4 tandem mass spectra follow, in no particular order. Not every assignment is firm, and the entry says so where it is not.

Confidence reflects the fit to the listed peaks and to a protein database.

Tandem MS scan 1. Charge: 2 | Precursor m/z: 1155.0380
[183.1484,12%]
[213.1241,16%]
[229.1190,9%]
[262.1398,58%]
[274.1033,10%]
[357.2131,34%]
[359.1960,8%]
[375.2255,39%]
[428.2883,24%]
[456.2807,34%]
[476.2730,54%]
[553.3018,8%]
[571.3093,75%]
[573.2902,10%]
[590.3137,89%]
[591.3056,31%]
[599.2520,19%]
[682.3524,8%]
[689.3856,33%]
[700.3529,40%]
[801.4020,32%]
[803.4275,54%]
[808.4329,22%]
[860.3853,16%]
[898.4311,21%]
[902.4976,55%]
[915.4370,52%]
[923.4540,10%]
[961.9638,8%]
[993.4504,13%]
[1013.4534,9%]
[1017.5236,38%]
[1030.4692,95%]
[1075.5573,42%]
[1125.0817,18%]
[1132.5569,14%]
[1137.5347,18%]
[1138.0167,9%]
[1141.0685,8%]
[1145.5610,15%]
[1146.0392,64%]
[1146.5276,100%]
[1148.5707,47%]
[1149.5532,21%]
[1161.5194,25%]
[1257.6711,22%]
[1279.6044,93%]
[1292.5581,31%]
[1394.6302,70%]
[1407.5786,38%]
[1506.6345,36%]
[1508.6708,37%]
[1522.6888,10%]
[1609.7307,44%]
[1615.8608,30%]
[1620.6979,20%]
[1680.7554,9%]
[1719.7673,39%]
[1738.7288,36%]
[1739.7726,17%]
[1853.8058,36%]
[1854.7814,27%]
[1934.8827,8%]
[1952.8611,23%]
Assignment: KVEVDETNN(+0.98)MMDVNVNTLDK (98%)
Mods: deamidation on N9; Bonds covered: 16 of 19; Protein's organism: Psylliodes chrysocephalus; Order taken from the database: K1-E3, D19-K20
Fragment ions: 229.1190 internal VE; 262.1398 y2; 357.2131 b3; 375.2255 y3; 428.2883 a4; 456.2807 b4; 476.2730 y4; 553.3018 b5-H2O; 571.3093 b5; 573.2902 y5-NH3; 590.3137 y5; 682.3524 b6-H2O; 689.3856 y6; 700.3529 b6; 801.4020 b7; 803.4275 y7; 860.3853 b15++; 902.4976 y8; 915.4370 b8; 1013.4534 b9-NH3; 1017.5236 y9; 1030.4692 b9; 1146.0392 parent-H2O++; 1146.5276 parent-NH3++; 1148.5707 y10; 1161.5194 b10; 1279.6044 y11; 1292.5581 b11; 1394.6302 y12; 1407.5786 b12; 1506.6345 b13; 1508.6708 y13; 1609.7307 y14; 1620.6979 b14; 1719.7673 b15; 1853.8058 y16; 1952.8611 y17

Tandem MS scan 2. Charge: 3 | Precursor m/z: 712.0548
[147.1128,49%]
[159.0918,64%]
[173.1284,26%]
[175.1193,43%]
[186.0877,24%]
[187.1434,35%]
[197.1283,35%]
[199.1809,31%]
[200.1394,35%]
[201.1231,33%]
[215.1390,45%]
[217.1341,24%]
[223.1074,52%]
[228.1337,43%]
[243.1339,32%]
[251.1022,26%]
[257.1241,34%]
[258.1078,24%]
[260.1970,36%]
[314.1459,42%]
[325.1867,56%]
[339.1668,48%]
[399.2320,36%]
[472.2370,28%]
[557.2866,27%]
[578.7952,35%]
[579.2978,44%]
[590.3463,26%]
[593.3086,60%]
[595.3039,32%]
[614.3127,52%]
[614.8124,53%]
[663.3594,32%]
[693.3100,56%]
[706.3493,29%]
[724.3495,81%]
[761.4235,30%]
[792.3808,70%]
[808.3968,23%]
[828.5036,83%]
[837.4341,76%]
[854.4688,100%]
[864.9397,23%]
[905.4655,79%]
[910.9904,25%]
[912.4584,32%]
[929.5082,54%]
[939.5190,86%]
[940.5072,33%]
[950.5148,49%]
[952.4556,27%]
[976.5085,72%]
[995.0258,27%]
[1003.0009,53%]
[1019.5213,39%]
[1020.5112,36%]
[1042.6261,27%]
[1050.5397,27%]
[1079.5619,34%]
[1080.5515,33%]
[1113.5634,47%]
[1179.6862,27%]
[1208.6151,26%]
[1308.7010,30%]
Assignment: GAQGLWNVEHLTPVQMLLK (99%)
Mods: none; Bonds covered: 10 of 18; Protein's organism: Psylliodes chrysocephalus; Order taken from the database: G1-Q3, N7-E9, L11-T12, P13-M16
Fragment ions: 147.1128 y1; 159.0918 imm(W); 187.1434 y3++; 257.1241 b3; 260.1970 y2; 314.1459 b4; 325.1867 internal PVQ; 590.3463 y10++; 595.3039 b6-H2O; 761.4235 y13++; 808.3968 b8-H2O; 828.5036 y7; 854.4688 y14++; 939.5190 y16++; 995.0258 y17-NH3++; 1042.6261 y9; 1179.6862 y10

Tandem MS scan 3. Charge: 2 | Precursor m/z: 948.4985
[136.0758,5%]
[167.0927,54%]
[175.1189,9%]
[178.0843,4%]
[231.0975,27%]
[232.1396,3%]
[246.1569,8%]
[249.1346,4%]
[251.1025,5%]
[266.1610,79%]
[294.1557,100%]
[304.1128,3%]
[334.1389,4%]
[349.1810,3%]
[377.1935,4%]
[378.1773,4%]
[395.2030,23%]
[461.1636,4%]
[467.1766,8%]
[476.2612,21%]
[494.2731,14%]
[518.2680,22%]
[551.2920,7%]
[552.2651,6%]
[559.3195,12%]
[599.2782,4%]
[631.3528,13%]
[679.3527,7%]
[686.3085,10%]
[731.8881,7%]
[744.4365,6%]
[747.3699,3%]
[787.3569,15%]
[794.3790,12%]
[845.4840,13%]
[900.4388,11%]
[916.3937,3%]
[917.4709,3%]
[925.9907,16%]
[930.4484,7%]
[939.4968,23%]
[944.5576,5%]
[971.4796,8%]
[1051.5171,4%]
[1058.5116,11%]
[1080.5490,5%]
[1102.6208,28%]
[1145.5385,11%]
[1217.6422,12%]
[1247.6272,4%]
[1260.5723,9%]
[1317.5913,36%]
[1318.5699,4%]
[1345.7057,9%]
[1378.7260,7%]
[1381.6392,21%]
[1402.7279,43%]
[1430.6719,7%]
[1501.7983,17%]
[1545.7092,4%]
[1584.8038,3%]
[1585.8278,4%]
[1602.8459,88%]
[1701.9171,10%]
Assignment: (+57.02)-HVTVGQDGTVTIIGTQGR (60%) or H(+57.02)VTVGQDGTVTIIGTQGR (30%)
Same sequence; the site is what is uncertain.
Protein's organism: Psylliodes chrysocephalus
Fragment ions (best match): 167.0927 a1; 175.1189 y1; 232.1396 y2; 266.1610 a2; 294.1557 b2; 377.1935 b3-H2O; 395.2030 b3; 476.2612 b4-H2O; 494.2731 b4; 518.2680 y5; 551.2920 b5; 631.3528 y6; 679.3527 b6; 744.4365 y7; 794.3790 b7; 845.4840 y8; 939.4968 parent-H2O++; 944.5576 y9; 1051.5171 b10; 1102.6208 y11; 1217.6422 y12; 1247.6272 b12-H2O; 1345.7057 y13; 1378.7260 b13; 1402.7279 y14; 1501.7983 y15; 1585.8278 y16-NH3; 1602.8459 y16; 1701.9171 y17

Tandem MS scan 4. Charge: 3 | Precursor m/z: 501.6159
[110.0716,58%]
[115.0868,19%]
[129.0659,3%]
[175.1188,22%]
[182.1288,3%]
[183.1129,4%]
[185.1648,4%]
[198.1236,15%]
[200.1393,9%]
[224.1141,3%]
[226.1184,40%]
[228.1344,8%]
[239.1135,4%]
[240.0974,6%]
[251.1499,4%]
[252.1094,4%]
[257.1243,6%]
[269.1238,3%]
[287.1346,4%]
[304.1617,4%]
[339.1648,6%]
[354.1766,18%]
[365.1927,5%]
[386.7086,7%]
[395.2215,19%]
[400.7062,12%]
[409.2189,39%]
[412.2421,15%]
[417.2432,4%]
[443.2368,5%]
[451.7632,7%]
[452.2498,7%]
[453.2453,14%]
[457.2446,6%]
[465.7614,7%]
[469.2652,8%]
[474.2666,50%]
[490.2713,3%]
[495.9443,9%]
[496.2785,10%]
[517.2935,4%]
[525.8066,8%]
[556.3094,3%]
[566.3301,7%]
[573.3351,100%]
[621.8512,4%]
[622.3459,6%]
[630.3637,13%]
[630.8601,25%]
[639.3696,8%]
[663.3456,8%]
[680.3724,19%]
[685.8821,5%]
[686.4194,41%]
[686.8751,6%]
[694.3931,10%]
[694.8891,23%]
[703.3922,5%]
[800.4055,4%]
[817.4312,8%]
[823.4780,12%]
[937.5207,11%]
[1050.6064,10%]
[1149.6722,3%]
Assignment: PQQVLNHLVGLER (90%)
Mods: none; Bonds covered: 12 of 12; Protein's organism: Psylliodes chrysocephalus; Order taken from the database: none
Fragment ions: 110.0716 imm(H); 175.1188 y1; 198.1236 a2; 200.1393 internal QV-CO; 224.1141 internal NH-CO; 226.1184 b2; 228.1344 internal QV; 251.1499 internal HL; 252.1094 internal NH; 257.1243 internal QQ; 287.1346 y2-NH3; 304.1617 y2; 354.1766 b3; 365.1927 internal LNH; 400.7062 b7-NH3++; 409.2189 b7++; 412.2421 y7++; 417.2432 y3; 453.2453 b4; 457.2446 y4-NH3; 465.7614 b8++; 469.2652 y8++; 474.2666 y4; 495.9443 parent-NH3+++; 496.2785 parent-NH3+++ M+1; 517.2935 y9-NH3++; 525.8066 y9++; 556.3094 y5-NH3; 566.3301 b5; 573.3351 y5; 630.3637 y11-H2O++; 630.8601 y11-NH3++; 639.3696 y11++; 663.3456 b6-NH3; 680.3724 b6; 686.4194 y6; 694.3931 y12-H2O++; 694.8891 y12-NH3++; 703.3922 y12++; 800.4055 b7-NH3; 817.4312 b7; 823.4780 y7; 937.5207 y8; 1050.6064 y9; 1149.6722 y10

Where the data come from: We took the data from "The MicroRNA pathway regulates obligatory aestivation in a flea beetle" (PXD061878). The sample was taken from Psylliodes chrysocephalus. enzyme=trypsin. Spectra were acquired by HCD fragmentation; the instrument was Q Exactive.